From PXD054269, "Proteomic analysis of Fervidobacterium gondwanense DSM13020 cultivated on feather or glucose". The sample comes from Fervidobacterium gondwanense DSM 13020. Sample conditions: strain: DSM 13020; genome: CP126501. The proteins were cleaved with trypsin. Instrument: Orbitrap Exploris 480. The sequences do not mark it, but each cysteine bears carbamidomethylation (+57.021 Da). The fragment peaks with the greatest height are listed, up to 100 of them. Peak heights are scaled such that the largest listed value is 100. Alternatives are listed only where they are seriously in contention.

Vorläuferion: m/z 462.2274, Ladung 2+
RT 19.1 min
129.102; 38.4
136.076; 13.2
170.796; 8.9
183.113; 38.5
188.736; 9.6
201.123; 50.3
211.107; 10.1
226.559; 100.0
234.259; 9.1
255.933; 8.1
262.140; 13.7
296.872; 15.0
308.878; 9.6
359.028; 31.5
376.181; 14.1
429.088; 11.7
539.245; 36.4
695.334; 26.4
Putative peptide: EVGVYNDK
ID confidence: high
Alternatives: none found
Mods: none
Mass error: +0.7 ppm
Explained intensity: 46%
Bonds covered: 4 of 7
Protein match: Amino acid/amide ABC transporter substrate-binding protein, HAAT family (SAMN02745226_00639, A0A1M7S888)
Position in protein: 20-27
Protein's organism: Fervidobacterium gondwanense
Precursor neutral mass: 922.440 Da
Residues whose order the peaks leave open: E1-V2, G3-V4, D7-K8
Assigned peaks:
m/z 129.102: y1-18
m/z 136.076: imm. Y
m/z 201.123: a2
m/z 211.107: b2-18
m/z 262.140: y2
m/z 376.181: y3
m/z 539.245: y4
m/z 695.334: y6